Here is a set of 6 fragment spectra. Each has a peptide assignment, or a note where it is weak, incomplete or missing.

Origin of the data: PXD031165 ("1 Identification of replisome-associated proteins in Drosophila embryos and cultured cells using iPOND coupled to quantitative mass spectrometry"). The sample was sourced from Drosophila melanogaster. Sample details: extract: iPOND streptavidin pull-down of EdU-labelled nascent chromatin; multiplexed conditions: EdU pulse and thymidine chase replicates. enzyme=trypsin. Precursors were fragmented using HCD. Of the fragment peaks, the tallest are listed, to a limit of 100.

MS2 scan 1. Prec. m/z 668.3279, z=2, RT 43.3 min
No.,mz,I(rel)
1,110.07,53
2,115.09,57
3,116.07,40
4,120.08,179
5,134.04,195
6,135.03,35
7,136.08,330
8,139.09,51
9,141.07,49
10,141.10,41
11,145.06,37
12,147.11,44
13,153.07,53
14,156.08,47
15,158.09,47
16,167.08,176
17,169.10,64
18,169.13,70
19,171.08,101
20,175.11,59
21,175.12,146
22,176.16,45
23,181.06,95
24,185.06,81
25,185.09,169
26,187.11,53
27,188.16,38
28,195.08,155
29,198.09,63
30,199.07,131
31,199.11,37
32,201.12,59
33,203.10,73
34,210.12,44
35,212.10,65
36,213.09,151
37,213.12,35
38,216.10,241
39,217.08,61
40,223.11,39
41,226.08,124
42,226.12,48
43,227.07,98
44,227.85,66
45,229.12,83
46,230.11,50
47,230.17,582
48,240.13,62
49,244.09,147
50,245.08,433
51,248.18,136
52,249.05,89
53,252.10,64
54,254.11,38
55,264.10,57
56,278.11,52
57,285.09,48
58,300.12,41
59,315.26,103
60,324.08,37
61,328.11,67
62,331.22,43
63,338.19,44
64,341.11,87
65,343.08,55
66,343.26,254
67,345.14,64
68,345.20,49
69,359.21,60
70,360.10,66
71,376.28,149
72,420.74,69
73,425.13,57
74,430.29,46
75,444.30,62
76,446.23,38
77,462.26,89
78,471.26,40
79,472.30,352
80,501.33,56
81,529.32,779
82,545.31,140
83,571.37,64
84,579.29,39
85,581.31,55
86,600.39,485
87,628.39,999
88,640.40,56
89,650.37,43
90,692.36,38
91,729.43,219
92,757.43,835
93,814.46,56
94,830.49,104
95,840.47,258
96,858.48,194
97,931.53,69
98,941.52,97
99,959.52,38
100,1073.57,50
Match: [+229.1629]-LEGVETTNED
Assignment confidence: near certain
Other candidates: none found
Formula: C52[13C]4H91N12[15N]O24; Explained intensity: 51%
Peak assignments: 134.04: y1; 230.17: tag ion; 245.08: y2-H2O; 315.26: a1; 343.26: b1; 345.14: internal-TNE; 360.10: y3-NH3; 444.30: a2; 472.30: b2; 501.33: a3; 529.32: b3; 600.39: a4; 628.39: b4; 729.43: a5; 757.43: b5; 830.49: a6; 840.47: b6-H2O; 858.48: b6; 931.53: a7; 941.52: b7-H2O; 959.52: b7; 1073.57: b8

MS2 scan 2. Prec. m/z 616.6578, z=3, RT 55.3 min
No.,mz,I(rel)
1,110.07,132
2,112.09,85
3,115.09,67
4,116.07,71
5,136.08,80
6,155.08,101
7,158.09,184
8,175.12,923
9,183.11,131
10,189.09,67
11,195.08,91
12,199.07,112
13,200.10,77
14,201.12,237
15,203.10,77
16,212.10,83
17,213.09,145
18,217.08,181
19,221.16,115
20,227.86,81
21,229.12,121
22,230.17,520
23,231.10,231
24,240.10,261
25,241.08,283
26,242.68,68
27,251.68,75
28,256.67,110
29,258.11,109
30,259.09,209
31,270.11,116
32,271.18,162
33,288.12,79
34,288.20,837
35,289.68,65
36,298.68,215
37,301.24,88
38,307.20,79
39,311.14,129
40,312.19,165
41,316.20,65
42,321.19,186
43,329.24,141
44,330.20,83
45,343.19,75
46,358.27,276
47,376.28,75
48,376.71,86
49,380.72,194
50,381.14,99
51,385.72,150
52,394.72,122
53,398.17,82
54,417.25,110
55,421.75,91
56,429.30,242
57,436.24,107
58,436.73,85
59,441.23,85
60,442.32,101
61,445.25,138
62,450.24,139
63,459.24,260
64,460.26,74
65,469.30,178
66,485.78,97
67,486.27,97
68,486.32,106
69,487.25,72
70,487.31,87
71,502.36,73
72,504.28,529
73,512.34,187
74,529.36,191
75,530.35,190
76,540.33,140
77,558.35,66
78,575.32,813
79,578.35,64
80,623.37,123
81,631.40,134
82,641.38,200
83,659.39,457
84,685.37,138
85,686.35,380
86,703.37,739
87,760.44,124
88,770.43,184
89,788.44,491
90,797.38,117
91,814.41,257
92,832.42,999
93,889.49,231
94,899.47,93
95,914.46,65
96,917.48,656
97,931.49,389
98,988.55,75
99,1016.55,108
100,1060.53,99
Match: K[+229.1629]ATEEEVEQASELR
Assignment confidence: likely
Other candidates: [+229.1629]-KATEEEVEQASELR [long shot]
The doubt is over which residue is modified.
Peak assignments under the best match: 112.09: imm. R-NH3; 158.09: y1-NH3; 175.12: y1; 189.09: internal-SE-CO; 199.07: internal-SE-H2O; 200.10: internal-QA; 201.12: internal-EV-CO; 203.10: internal-TE-CO; 213.09: internal-TE-H2O; 217.08: internal-SE; 229.12: internal-EV; 230.17: tag ion; 231.10: internal-TE; 240.10: internal-EQ-H2O; 241.08: internal-EE-H2O; 256.67: b3-H2O^2; 258.11: internal-EQ; 259.09: internal-EE; 270.11: internal-ASE-H2O; 271.18: y2-NH3; 288.12: internal-ASE; 288.20: y2; 321.19: b4-H2O^2; 330.20: b4^2; 343.19: y6-H2O^2; 385.72: b5-H2O^2; 394.72: b5^2; 417.25: y3; 429.30: b2; 450.24: b6-H2O^2; 459.24: b6^2; 486.27: y4-H2O; 487.25: y4-NH3; 502.36: a3; 504.28: y4; 512.34: b3-H2O; 530.35: b3; 575.32: y5; 631.40: a4; 641.38: b4-H2O; 659.39: b4; 685.37: y6-H2O; 686.35: y6-NH3; 703.37: y6; 760.44: a5; 770.43: b5-H2O; 788.44: b5; 814.41: y7-H2O; 832.42: y7; 889.49: a6; 899.47: b6-H2O; 914.46: y8-NH3; 917.48: b6; 931.49: y8; 988.55: a7; 1016.55: b7; 1060.53: y9

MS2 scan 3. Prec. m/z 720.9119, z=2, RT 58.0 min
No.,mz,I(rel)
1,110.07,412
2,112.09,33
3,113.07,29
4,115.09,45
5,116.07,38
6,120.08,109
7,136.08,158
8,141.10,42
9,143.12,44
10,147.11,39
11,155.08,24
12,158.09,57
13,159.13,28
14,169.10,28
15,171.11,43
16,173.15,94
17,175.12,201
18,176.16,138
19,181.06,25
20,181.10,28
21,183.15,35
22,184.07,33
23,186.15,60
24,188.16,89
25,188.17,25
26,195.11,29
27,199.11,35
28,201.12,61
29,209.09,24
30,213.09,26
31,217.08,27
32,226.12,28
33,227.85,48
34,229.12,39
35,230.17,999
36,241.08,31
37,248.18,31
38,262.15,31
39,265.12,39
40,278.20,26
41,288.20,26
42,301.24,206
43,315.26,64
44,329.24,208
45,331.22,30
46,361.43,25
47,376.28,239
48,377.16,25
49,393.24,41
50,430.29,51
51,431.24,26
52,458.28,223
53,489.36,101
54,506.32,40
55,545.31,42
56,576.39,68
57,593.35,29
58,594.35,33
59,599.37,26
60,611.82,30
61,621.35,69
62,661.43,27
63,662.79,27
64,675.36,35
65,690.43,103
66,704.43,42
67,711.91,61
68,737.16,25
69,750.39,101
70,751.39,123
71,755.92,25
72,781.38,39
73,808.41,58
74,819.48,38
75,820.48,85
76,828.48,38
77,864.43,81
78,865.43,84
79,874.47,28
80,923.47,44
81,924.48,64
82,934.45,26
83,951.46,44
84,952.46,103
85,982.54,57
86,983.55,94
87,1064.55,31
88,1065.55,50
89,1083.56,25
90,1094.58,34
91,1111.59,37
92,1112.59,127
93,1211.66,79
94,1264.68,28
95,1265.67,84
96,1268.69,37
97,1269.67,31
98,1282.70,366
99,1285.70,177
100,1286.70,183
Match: [+229.1629]-VEYENSLK[+229.1629] selected as M+1
Assignment confidence: near certain
Other candidates: none found
Formula: C59[13C]8H108N12[15N]2O20; Explained intensity: 48%
Peak assignments: 136.08: imm. Y; 230.17: tag ion; 301.24: a1; 329.24: b1; 376.28: y1; 430.29: a2; 458.28: b2; 489.36: y2; 576.39: y3; 593.35: a3; 594.35: a3 M+1; 621.35: b3; 690.43: y4; 750.39: b4; 751.39: b4 M+1; 819.48: y5; 820.48: y5 M+1; 864.43: b5; 865.43: b5 M+1; 923.47: a6; 924.48: a6 M+1; 951.46: b6; 952.46: b6 M+1; 982.54: y6; 983.55: y6 M+1; 1064.55: b7; 1065.55: b7 M+1; 1111.59: y7; 1112.59: y7 M+1

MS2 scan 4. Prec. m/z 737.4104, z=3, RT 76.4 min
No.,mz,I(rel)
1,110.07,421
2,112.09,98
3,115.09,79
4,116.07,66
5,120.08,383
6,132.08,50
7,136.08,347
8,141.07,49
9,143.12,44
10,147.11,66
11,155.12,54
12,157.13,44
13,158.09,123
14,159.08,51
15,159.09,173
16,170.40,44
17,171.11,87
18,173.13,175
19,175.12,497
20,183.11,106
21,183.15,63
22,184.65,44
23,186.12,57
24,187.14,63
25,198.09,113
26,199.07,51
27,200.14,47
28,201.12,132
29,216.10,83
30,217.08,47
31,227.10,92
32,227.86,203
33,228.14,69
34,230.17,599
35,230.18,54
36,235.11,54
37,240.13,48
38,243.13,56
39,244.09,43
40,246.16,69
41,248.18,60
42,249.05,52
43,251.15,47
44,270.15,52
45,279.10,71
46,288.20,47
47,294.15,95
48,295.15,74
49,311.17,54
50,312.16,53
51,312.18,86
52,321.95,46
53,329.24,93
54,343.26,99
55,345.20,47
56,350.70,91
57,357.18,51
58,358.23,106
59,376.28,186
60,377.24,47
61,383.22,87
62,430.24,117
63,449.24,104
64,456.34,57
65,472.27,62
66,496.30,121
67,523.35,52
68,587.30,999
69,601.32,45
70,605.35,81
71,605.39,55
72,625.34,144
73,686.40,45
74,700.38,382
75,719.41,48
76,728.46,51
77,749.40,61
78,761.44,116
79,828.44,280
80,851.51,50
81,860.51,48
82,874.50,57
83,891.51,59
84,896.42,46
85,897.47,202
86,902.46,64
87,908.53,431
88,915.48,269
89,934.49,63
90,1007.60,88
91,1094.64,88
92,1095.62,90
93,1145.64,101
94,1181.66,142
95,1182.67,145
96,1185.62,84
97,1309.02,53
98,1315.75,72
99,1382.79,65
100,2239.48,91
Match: [+229.1629]-QNDIQSLSSVGLLELAHR selected as M+1
Assignment confidence: near certain
Other candidates: none found
Formula: C92[13C]4H162N27[15N]O31; Explained intensity: 55%
Peak assignments: 110.07: imm. H; 112.09: imm. R-NH3; 143.12: internal-GL-CO; 158.09: y1-NH3; 171.11: internal-GL; 173.13: internal-SL-CO; 175.12: y1; 183.11: internal-SL-H2O; 198.09: internal-QS-H2O; 201.12: internal-SL; 216.10: internal-QS; 230.17: tag ion; 243.13: internal-LE; 295.15: y2-NH3; 312.18: y2; 357.18: internal-DIQ; 358.23: b1; 383.22: y3; 472.27: b2; 496.30: y4; 587.30: b3; 625.34: y5; 700.38: b4; 828.44: b5; 851.51: y7; 891.51: y8-NH3; 897.47: b6-H2O; 908.53: y8; 915.48: b6; 1007.60: y9; 1094.64: y10; 1181.66: y11; 1182.67: y11 M+1

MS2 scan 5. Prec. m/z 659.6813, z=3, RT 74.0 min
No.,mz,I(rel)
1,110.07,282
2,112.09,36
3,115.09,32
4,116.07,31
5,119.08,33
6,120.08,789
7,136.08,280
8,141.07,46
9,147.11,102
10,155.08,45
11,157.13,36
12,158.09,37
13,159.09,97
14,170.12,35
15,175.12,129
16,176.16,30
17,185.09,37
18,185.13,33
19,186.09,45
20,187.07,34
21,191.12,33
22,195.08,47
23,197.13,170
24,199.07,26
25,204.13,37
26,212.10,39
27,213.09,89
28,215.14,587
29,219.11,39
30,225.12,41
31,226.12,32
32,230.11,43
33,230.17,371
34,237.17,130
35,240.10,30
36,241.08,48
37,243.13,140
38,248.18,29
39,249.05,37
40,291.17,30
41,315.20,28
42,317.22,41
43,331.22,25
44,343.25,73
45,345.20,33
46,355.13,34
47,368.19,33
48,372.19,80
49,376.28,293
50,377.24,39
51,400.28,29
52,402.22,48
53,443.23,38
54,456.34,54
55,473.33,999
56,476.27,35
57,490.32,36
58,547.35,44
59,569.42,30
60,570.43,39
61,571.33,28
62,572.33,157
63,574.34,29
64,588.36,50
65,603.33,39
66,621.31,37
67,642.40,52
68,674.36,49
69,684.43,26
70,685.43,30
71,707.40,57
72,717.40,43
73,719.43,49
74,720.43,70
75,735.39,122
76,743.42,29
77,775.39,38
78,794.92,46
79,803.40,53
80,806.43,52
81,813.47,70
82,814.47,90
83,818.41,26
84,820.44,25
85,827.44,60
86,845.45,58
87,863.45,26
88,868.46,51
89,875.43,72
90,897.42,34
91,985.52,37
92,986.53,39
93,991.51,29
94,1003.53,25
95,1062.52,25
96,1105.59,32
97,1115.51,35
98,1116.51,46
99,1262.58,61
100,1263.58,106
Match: ELFALRDWTQEDPK[+229.1629]
Assignment confidence: likely
Other candidates: none found
Peak assignments: 112.09: imm. R-NH3; 120.08: imm. F; 157.13: internal-AL-CO; 159.09: imm. W; 185.09: internal-DP-CO; 185.13: internal-AL; 191.12: internal-FA-CO; 212.10: internal-TQ-H2O; 213.09: internal-DP; 215.14: a2; 219.11: internal-FA; 225.12: b2-H2O; 230.11: internal-TQ; 230.17: tag ion; 237.17: y2^2; 243.13: b2; 372.19: b3-H2O; 376.28: y1; 443.23: b4-H2O; 473.33: y2; 571.33: y3-NH3; 588.36: y3; 717.40: y4; 827.44: b7-H2O; 845.45: b7

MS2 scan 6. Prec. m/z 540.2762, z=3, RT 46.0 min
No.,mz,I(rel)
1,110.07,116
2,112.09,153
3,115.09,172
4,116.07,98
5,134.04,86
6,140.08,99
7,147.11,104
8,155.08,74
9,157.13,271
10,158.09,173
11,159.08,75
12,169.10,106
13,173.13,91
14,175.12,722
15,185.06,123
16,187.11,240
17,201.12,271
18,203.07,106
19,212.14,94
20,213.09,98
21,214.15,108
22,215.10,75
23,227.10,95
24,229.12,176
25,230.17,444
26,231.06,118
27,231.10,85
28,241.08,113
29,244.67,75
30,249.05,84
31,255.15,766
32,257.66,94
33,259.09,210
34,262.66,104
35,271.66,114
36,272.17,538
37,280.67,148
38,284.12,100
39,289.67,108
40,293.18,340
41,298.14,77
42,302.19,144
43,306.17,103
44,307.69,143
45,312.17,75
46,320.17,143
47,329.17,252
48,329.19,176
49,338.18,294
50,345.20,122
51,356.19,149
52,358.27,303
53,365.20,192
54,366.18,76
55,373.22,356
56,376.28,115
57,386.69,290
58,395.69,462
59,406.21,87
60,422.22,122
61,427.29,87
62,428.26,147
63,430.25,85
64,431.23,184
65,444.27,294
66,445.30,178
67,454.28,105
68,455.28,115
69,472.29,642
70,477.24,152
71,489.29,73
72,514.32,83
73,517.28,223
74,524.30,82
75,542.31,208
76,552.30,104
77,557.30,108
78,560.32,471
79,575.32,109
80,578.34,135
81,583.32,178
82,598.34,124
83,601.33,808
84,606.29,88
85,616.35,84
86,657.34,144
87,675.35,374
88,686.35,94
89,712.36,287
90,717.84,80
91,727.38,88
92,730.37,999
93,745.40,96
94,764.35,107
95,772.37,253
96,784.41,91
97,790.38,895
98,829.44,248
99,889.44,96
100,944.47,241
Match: [+229.1629]-KSDDDVEEVTPR
Assignment confidence: likely
Other candidates: K[+229.1629]SDDDVEEVTPR [long shot]
The doubt is over which residue is modified.
Peak assignments under the best match: 112.09: imm. R-NH3; 158.09: y1-NH3; 173.13: internal-VT-CO; 175.12: y1; 185.06: internal-SD-H2O; 187.11: internal-DV-CO; 201.12: internal-VT; 203.07: internal-SD; 214.15: b2-H2O^2; 215.10: internal-DV; 229.12: internal-VE; 230.17: tag ion; 231.06: internal-DD; 231.10: internal-EE-CO; 241.08: internal-EE-H2O; 255.15: y2-NH3; 259.09: internal-EE; 271.66: b3-H2O^2; 272.17: y2; 280.67: b3^2; 329.17: b4-H2O^2; 338.18: b4^2; 356.19: y3-NH3; 358.27: b1; 373.22: y3; 386.69: b5-H2O^2; 395.69: b5^2; 427.29: b2-H2O; 445.30: b2; 454.28: y4-H2O; 472.29: y4; 542.31: b3-H2O; 560.32: b3; 583.32: y5-H2O; 601.33: y5; 657.34: b4-H2O; 675.35: b4; 712.36: y6-H2O; 730.37: y6; 772.37: b5-H2O; 790.38: b5; 829.44: y7; 889.44: b6; 944.47: y8